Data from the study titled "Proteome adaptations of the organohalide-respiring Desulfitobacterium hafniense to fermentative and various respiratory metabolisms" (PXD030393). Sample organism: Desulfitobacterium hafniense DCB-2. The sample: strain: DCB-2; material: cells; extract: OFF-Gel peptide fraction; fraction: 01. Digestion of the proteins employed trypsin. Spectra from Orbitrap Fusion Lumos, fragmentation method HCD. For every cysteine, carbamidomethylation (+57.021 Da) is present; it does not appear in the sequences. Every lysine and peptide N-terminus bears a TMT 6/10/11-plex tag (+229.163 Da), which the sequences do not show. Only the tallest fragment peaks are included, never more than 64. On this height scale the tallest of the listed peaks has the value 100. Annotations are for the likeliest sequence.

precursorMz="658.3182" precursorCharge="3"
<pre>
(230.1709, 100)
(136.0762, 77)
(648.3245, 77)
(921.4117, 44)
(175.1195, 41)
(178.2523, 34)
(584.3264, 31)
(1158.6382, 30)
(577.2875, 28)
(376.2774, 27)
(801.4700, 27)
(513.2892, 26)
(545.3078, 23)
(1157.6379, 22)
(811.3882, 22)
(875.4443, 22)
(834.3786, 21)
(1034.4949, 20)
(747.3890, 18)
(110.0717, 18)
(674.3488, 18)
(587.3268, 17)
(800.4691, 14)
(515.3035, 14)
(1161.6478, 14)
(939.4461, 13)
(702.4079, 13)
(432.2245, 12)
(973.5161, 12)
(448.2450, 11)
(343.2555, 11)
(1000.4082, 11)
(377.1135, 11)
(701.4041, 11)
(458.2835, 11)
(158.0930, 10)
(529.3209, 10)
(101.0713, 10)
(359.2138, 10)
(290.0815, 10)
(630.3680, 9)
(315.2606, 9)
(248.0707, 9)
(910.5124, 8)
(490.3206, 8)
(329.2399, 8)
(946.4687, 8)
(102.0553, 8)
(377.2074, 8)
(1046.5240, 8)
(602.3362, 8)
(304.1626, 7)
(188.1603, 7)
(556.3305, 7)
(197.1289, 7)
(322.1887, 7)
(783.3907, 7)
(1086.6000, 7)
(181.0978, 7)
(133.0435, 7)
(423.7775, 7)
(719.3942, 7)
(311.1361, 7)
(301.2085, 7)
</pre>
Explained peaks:
175.1195: y1 +R
304.1626: y2 +E
432.2245: y3 +Q
545.3078: y4 +I
674.3488: y5 +E
834.3786: y6 +C
921.4117: y7 +S
1034.4949: y8 +L
377.2074: b1 +M(ox)
448.2450: b2 +A
577.2875: b3 +E
648.3245: b4 +A
811.3882: b5 +Y
939.4461: b6 +Q
158.0930: y1-NH3
513.2892: b3-CH4SO
584.3264: b4-CH4SO
747.3890: b5-CH4SO
875.4443: b6-CH4SO
783.3907: a5
377.1135: SCE internal
101.0713: imm Q
102.0553: imm E
133.0435: imm C(cam)
136.0762: imm Y
230.1709: whole tag
Matches:
#1 M(ox)AEAYQLSCEIQER (confident, 99%)
Formula: C79[13C]4H134N21[15N]O29S2
Precursor mass error: +4.8 ppm
Matched intensity: 59%
Backbone bonds with an ion: 13 of 13
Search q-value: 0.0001
Protein match: Peptidase M24 (Dhaf_2855, B8FXF9)
Position in protein: 269-282
Observed mass: 1971.933 Da